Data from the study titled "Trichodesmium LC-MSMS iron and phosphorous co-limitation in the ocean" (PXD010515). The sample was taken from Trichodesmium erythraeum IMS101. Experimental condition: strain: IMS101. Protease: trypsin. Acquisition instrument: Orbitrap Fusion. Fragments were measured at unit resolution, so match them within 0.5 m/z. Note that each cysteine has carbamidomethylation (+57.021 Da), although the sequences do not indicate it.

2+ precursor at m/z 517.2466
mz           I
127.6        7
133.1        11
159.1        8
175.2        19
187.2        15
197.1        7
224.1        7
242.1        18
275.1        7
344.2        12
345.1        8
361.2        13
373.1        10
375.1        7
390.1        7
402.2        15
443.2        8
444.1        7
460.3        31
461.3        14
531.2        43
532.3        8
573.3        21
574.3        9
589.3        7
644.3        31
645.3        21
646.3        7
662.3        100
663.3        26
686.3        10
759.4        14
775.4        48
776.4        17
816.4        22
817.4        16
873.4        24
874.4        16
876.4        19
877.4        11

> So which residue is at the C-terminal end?
R, that is, arginine.

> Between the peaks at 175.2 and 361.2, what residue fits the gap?
Gap of 186.0 observed, consistent with residue mass 186.1 for tryptophan (W).

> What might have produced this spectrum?
CGGDAIVWR - confident

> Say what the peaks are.
y3 = 460.3, y5 = 644.3, y8 = 873.4, y7 = 816.4, y4 = 573.3, y1 = 175.2, y8 M+1 = 874.4, y6 = 759.4, y2 = 361.2, y2-17 = 344.2, a1 = 133.1, y4 M+1 = 574.3, immonium W = 159.1, b3 = 275.1, b4 = 390.1

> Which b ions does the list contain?
b3 and b4.

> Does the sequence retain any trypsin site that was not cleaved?
Missed cleavages: none.